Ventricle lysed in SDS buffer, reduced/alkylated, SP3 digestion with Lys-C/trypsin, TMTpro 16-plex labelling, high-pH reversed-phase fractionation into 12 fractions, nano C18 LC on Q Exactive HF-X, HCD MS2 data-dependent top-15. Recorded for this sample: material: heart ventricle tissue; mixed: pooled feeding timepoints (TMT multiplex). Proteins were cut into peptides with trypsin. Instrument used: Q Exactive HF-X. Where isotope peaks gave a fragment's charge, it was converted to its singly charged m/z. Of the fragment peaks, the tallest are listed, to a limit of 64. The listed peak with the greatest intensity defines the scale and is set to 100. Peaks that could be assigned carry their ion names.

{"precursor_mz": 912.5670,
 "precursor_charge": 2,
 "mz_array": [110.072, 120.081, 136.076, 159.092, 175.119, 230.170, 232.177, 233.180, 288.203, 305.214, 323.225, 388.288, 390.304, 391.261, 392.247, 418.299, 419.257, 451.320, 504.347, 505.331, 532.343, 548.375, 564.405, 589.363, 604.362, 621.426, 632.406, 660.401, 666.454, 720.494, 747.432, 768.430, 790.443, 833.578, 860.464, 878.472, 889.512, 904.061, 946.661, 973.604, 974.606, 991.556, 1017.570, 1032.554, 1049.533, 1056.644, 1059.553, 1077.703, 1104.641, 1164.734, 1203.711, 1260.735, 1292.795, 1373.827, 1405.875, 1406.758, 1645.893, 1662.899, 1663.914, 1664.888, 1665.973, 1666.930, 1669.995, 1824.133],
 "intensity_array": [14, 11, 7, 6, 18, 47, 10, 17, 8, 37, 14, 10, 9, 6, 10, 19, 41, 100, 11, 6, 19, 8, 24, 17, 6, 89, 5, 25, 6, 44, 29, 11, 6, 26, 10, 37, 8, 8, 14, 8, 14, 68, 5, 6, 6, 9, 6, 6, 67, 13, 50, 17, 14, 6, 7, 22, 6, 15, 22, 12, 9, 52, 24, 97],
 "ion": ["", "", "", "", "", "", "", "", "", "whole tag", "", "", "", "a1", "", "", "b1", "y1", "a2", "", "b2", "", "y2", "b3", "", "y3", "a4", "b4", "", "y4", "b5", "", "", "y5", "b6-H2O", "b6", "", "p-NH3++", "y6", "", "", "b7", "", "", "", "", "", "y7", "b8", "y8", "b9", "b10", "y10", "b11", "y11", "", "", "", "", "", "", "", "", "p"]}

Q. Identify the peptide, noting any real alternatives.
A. [TMTpro]-NLGASMLLVGLK[TMTpro]
Estimated confidence: very high

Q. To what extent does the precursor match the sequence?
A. The m/z calculates to 912.5673, so the error is -0.3 ppm.

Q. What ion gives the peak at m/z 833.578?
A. Assignment for m/z 833.578: y5, i.e. the last 5 residues (LVGLK), charge 1+.

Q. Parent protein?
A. Small ribosomal subunit protein mS27 (MRPS27, A0A9F2KVJ3), residues 202 to 213.